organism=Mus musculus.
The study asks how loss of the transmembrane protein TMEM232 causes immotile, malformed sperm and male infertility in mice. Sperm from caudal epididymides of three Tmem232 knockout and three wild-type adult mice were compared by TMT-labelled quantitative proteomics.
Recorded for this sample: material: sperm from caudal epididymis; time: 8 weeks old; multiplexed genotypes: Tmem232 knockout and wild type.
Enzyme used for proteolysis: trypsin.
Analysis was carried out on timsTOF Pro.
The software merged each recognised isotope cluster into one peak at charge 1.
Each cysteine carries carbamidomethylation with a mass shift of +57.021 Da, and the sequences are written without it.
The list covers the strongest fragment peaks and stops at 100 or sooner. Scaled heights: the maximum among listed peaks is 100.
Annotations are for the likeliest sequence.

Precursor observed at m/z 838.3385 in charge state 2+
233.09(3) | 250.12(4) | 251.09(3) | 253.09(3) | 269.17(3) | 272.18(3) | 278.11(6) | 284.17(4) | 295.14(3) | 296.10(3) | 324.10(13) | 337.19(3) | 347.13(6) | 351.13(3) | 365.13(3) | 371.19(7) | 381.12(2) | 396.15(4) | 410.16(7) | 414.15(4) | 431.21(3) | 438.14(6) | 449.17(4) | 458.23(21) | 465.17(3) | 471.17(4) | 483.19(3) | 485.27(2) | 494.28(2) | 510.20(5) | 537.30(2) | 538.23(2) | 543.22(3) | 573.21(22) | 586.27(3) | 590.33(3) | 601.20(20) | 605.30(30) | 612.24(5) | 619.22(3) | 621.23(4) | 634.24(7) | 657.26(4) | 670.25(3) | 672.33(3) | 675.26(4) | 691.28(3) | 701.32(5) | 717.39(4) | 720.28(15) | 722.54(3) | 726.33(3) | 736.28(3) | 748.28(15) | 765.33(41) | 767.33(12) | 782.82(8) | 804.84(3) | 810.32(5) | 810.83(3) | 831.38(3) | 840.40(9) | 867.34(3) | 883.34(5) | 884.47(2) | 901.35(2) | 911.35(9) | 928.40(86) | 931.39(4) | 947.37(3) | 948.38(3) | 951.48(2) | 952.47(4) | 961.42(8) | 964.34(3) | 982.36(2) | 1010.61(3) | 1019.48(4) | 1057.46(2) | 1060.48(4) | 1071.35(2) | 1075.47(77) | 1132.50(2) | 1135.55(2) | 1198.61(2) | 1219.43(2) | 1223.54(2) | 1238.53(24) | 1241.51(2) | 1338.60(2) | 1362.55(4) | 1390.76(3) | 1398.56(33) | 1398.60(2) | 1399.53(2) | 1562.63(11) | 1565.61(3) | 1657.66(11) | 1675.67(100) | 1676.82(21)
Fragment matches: 928.40 -> y7 | 1075.47 -> y8 | 765.33 -> y6 | 1398.56 -> y10 | 605.30 -> y5 | 1238.53 -> y9 | 573.21 -> a5 | 458.23 -> y4 | 601.20 -> b5 | 748.28 -> b6 | 720.28 -> a6 | 324.10 -> internal YC | 911.35 -> b7 | 634.24 -> internal YCYF | 278.11 -> b3 | 438.14 -> b4 | 883.34 -> a7 | 250.12 -> a3 | 284.17 -> y2 | 471.17 -> internal CYF | 296.10 -> internal YC-CO | 691.28 -> y10-NH3++ | 538.23 -> y8++ | 381.12 -> internal GYC | 1057.46 -> y8-H2O | 1071.35 -> b8
Candidate peptides:
1) GGYCYFYCFSSHK, high
Calculated monoisotopic mass: 1674.6595 Da
Precursor error: +1.7 ppm
Matched intensity: 54%
Bond coverage: 8 of 12
Organism: Mus musculus
Observed mass: 1674.662 Da
Residues the ladder does not order: G1-Y3, H12-K13